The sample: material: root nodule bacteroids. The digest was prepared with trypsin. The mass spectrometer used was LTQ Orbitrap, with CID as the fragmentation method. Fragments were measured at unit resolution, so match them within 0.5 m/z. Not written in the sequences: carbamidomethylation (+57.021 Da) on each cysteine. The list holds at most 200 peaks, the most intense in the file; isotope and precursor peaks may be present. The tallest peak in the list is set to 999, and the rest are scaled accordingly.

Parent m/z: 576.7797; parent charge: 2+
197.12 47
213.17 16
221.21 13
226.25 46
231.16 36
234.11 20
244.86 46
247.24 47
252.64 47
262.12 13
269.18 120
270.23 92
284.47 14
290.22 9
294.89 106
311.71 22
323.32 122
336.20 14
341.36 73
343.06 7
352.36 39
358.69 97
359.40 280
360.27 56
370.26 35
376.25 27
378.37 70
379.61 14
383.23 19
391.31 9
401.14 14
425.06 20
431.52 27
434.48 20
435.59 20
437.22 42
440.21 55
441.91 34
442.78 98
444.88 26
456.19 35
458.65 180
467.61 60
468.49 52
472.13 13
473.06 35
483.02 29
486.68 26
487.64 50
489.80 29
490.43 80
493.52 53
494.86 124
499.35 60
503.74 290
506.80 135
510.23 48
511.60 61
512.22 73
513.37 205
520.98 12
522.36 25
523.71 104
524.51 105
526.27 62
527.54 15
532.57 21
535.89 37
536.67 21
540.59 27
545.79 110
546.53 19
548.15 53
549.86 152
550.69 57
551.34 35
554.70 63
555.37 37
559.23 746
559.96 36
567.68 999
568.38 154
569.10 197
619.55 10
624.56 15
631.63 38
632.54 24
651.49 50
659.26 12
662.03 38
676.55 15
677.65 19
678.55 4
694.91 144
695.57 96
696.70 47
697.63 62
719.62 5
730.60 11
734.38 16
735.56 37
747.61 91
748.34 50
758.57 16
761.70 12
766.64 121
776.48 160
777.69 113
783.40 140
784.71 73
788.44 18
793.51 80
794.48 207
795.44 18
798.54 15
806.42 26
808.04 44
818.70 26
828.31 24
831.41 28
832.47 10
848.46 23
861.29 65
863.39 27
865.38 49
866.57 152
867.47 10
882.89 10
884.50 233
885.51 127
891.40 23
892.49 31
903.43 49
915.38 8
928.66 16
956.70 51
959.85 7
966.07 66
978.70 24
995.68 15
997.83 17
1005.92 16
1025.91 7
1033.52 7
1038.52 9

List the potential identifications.
- MHTSTHVPDK | 0.99

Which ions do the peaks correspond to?
269.18,b2+
359.40,y3+
360.27,y3+ M+1
370.26,b3+
442.78,y8++
567.68,precursor-H2O++
695.57,b6+
696.70,b6+ M+1
776.48,b7-H2O+
783.40,y7+
794.48,b7+
795.44,b7+ M+1
866.57,y8-H2O+
884.50,y8+
885.51,y8+ M+1
891.40,b8+

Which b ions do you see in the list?
b2, b3, b6, b7 and b8.

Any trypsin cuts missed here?
Missed cleavages: none.

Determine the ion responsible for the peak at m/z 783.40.
Assignment for m/z 783.40: y7+, i.e. the last 7 residues (STHVPDK), charge 1+.